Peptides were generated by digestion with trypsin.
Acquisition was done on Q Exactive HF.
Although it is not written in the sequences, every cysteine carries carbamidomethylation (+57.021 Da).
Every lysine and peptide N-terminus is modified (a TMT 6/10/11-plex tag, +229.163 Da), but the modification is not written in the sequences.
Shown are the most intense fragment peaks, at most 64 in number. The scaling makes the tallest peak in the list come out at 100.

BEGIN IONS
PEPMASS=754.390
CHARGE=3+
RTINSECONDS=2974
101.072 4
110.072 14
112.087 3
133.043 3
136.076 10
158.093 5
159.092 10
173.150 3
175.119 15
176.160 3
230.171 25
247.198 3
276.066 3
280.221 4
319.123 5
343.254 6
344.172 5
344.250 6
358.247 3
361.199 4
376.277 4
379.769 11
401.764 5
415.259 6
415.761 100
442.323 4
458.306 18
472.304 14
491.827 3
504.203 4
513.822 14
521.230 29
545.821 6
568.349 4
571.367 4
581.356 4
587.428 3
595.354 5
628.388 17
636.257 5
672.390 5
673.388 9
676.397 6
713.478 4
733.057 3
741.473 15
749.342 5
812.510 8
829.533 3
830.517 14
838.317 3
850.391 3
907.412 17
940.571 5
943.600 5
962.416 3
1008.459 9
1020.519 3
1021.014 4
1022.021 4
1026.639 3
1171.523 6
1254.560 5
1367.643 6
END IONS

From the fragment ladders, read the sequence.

A neutral mass of 2260.148 Da follows from the precursor at m/z 754.390 with charge 3+.

y fragments, read from the C-terminus, starting with one water and one proton (19.018):
y1 175.119: +156.101 = R
y2 361.199: +186.080 = W
y3 521.230: +160.031 = C(+57.02)
y4 636.257: +115.027 = D
y5 749.342: +113.085 = L/I
y6 850.391: +101.049 = T
y7 907.412: +57.021 = G
y8 1008.459: +101.047 = T
y9 1171.523: +163.064 = Y
Intact peptide (MH+) less the final y ion: 1089.63 = unidentified residues

b ladder, starting at 1.007 for a proton, read from the N-terminus:
b1 587.428: +586.421 = K(+229.16) with the terminal +229.16
b ion 830.517: +243.089 = a gap that could be D + Q, or E + N, or G + W
b ion 943.600: +113.083 = L/I

b 943.600 plus y 1171.523 differs from the neutral mass plus two protons by 147.04 = M(+15.99)

The steps fix K[243.089 Da]LM[Oxidation]YTGTLDCWR, where a mass stands for residues that they leave open. L stands for leucine or isoleucine, which have the same mass.

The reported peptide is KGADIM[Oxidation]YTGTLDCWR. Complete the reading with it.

GAD weighs 243.086, for the gap of 243.089.
The peptide's calculated mass is 2260.139 Da.

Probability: 99%
Assigned peaks: 112.087 [imm R-NH3] | 133.043 [imm C(cam)] | 136.076 [imm Y] | 158.093 [y1-NH3] | 159.092 [imm W] | 175.119 [y1] | 230.171 [cleaved tag] | 276.066 [int DC] | 344.172 [y2-NH3] | 358.247 [b3 2+] | 361.199 [y2] | 415.761 [b4 2+] | 472.304 [b5 2+] | 504.203 [y3-NH3] | 521.230 [y3] | 545.821 [b6 2+] | 587.428 [b1] | 636.257 [y4] | 733.057 [precursor-CH4SO 3+] | 749.342 [y5] | 812.510 [b4-H2O] | 830.517 [b4] | 850.391 [y6] | 907.412 [y7] | 943.600 [b5] | 1008.459 [y8] | 1026.639 [b6-CH4SO] | 1171.523 [y9] | 1254.560 [y10-CH4SO] | 1367.643 [y11-CH4SO]